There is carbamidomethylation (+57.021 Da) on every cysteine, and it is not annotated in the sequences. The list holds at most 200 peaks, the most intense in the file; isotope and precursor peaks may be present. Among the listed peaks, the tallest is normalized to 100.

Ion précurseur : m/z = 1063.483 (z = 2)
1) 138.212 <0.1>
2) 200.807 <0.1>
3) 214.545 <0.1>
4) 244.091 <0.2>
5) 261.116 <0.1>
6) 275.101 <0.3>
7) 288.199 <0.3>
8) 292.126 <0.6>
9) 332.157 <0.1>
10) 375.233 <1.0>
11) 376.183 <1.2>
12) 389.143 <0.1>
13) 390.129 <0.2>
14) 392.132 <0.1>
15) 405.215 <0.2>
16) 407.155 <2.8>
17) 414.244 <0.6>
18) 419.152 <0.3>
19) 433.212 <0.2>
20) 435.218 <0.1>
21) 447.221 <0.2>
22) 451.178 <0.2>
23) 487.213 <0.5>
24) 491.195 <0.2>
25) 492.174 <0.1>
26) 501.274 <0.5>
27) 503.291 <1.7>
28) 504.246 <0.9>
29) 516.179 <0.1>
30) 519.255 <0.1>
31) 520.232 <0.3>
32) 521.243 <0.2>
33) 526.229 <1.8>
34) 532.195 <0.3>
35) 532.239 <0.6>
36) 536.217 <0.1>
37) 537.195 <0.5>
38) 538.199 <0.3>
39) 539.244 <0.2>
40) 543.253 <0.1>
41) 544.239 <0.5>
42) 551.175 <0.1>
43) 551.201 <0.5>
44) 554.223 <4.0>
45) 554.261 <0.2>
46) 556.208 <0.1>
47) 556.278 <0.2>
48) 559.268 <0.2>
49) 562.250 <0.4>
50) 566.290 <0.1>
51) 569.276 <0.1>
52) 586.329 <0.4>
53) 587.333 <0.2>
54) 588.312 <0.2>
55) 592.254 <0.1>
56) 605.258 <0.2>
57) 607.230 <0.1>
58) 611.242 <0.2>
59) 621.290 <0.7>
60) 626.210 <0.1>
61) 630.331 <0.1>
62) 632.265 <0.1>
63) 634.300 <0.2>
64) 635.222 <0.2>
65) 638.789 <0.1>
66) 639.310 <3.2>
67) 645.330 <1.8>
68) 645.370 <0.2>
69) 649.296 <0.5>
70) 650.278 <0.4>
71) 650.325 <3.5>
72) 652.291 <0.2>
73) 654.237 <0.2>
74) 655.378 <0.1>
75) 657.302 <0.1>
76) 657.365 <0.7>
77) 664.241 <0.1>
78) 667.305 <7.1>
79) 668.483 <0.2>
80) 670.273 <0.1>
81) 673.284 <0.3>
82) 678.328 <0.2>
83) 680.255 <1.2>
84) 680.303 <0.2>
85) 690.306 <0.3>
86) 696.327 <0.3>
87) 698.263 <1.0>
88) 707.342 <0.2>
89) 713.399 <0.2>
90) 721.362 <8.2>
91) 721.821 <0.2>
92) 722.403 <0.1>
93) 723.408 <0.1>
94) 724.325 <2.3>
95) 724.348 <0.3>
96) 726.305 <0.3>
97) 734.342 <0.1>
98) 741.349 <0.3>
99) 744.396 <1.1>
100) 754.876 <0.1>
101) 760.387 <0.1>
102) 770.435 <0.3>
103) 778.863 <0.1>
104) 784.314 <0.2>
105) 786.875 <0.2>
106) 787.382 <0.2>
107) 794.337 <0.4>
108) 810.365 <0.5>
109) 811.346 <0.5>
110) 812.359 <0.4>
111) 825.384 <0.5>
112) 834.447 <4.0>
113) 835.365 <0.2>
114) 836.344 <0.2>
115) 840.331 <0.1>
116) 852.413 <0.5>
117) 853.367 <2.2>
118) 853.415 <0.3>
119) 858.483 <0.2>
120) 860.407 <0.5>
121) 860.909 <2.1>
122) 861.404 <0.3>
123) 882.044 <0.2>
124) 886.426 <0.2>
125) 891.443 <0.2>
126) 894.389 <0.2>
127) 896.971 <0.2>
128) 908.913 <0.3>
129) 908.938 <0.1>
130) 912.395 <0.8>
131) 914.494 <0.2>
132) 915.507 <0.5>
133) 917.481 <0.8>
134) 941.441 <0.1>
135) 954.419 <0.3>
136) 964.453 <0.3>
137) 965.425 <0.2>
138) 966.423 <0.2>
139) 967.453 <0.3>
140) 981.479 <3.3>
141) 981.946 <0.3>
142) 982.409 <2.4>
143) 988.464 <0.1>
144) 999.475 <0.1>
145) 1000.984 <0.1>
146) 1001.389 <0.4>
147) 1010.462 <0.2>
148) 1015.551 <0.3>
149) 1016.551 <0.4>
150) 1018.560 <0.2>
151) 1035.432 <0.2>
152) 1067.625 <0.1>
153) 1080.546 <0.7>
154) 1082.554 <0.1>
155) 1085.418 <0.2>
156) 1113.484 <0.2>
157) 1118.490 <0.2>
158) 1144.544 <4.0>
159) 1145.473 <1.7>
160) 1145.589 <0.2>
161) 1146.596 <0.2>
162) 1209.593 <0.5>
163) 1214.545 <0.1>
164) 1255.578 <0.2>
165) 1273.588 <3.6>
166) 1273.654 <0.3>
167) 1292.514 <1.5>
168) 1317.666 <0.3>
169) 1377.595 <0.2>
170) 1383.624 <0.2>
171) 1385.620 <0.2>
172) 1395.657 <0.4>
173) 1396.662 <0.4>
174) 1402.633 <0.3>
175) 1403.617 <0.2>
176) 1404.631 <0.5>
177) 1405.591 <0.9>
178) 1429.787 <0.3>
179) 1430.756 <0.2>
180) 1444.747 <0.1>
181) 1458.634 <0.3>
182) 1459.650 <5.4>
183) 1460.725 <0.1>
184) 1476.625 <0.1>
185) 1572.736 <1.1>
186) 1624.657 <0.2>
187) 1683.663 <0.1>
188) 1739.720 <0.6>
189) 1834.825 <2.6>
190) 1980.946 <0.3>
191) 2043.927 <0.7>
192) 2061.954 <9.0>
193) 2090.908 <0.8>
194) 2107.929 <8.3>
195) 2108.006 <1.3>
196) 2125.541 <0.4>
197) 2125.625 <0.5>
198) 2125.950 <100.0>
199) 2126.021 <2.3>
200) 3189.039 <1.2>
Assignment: YQDFLGEEYM[Oxidation]IAM[Oxidation]QSLR
ID confidence: very strong
Competing matches: n/a
Mods: oxidation on M10 and oxidation on M13
Cleavages seen: 15 of 16
Precursor neutral mass: 2124.951 Da
Ion assignments:
p: 2125.950
y6: 721.362
b5: 667.305
y12: 1459.650
y7: 834.447
y9: 1144.544
b4: 554.223
y10: 1273.588
y5: 650.325
y8: 981.479
a5: 639.310
b3: 407.155
y15: 1834.825
b8: 982.409
b6: 724.325
b7: 853.367
a4: 526.229
y4: 503.291
b9: 1145.473
b10: 1292.514
int. DFL: 376.183
y13: 1572.736
y3: 375.233
b11: 1405.591
int. QDFL: 504.246
y8-CH4SO: 917.481
y6-CH4SO: 657.365
y9-CH4SO: 1080.546
b2: 292.126
y10-CH4SO: 1209.593
y14^2: 860.407
b4-NH3: 537.195
b5-H2O: 649.296
y12-CH4SO+i: 1396.662
y12-CH4SO: 1395.657
b5-NH3: 650.278
y5-CH4SO: 586.329
y15-H2O^2: 908.913
a8: 954.419
y2: 288.199
y11: 1402.633
b2-NH3: 275.101
b4-NH3+i: 538.199
y16^2: 981.946
a6: 696.327
y8-NH3: 964.453
y5-CH4SO+i: 587.333
y10-H2O: 1255.578
y12-NH3^2: 721.821
b3-NH3: 390.129
y13^2+i: 787.382
y13^2: 786.875
b7-H2O: 835.365
b7-NH3: 836.344
a11: 1377.595
int. FLGE: 447.221
b4-H2O: 536.217
b12: 1476.625
b3-H2O: 389.143

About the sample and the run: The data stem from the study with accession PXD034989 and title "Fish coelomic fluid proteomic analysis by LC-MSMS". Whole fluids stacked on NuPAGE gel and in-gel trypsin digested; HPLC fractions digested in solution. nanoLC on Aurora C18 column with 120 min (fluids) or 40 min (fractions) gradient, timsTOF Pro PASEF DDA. Protein cleavage by trypsin. Data were collected on timsTOF Pro.